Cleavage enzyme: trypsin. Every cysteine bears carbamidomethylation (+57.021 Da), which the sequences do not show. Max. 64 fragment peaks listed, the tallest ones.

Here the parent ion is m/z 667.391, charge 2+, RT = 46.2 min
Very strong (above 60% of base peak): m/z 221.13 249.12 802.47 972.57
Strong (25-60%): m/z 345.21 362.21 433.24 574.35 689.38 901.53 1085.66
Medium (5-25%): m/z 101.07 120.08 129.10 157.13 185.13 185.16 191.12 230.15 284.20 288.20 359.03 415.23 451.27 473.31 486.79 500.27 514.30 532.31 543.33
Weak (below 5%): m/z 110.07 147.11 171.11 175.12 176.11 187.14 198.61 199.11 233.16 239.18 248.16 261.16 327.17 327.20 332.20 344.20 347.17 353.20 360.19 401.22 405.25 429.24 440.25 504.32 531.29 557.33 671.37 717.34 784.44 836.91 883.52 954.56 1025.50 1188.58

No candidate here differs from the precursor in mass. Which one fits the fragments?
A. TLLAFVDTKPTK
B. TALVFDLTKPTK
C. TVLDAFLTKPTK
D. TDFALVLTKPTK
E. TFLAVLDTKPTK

TFLAVLDTKPTK, candidate E. Matching b and y ions: 6 for A, 7 for B, 7 for C, 5 for D and 17 for E.

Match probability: 99%
Fragment matches:
ion	m/z
imm. F	120.08
y1-H2O	129.10
y1	147.11
internal LA-CO	157.13
internal AV	171.11
internal LA	185.13
internal PT	199.11
a2	221.13
y2-H2O	230.15
internal FL-CO	233.16
y2	248.16
b2	249.12
internal FL	261.16
internal LAV	284.20
y3-H2O	327.20
internal FLA	332.20
b3-H2O	344.20
y3	345.21
b3	362.21
a4	405.25
b4-H2O	415.23
internal VLDT	429.24
b4	433.24
y8^2+	451.27
y4	473.31
y9^2+	486.79
a5	504.32
b5-H2O	514.30
b5	532.31
y10^2+	543.33
y5-NH3	557.33
y5	574.35
y6-H2O	671.37
y6	689.38
y7	802.47
y8-H2O	883.52
y8	901.53
y9-H2O	954.56
y9	972.57
y10	1085.66